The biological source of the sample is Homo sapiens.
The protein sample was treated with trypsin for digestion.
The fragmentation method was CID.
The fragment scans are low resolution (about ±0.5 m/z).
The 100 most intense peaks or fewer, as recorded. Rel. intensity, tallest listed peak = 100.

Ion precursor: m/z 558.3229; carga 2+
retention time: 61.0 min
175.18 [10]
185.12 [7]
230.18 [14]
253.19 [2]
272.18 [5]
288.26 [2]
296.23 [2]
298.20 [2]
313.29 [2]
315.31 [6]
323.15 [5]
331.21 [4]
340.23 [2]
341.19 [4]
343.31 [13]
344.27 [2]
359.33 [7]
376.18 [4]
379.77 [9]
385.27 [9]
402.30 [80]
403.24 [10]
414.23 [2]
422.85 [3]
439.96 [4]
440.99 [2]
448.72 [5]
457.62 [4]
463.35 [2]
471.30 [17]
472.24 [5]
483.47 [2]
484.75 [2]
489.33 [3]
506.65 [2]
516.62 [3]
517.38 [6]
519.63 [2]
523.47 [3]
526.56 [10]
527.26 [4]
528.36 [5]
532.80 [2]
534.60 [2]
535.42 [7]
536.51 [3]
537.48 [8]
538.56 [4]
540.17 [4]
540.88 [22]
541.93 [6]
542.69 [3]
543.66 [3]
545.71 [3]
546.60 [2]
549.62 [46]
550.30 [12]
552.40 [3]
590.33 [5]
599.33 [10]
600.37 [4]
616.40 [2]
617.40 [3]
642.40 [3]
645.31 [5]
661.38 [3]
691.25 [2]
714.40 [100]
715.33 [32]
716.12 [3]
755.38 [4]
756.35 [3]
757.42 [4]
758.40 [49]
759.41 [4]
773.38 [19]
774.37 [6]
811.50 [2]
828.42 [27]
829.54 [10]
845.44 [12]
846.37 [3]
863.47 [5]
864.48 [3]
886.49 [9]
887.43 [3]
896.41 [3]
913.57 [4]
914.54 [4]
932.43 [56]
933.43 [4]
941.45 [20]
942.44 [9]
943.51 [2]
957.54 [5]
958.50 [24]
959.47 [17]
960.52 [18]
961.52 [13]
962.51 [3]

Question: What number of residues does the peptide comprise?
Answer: Its length is 7 residues.

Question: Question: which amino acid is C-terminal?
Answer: Arginine [R].

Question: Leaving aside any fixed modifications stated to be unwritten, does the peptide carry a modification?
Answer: Yes. What should be reported: a TMT 6/10/11-plex tag on the N-terminus.

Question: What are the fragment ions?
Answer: {"714.40": "b4", "402.30": "y3", "549.62": "parent-H2O^2", "715.33": "b4+i", "828.42": "b5", "941.45": "b6", "773.38": "y6", "471.30": "b2", "343.31": "b1", "550.30": "parent-NH3^2", "175.18": "y1", "829.54": "b5+i", "403.24": "y3+i", "599.33": "b3", "385.27": "y3-NH3", "942.44": "b6+i", "315.31": "a1", "774.37": "y6+i", "645.31": "y5", "472.24": "b2+i", "755.38": "y6-H2O", "600.37": "b3+i", "811.50": "b5-NH3", "288.26": "y2"}

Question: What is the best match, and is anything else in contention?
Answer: {"(tmt)-LQQDNIR": "99%"}

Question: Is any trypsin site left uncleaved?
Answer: Zero missed sites.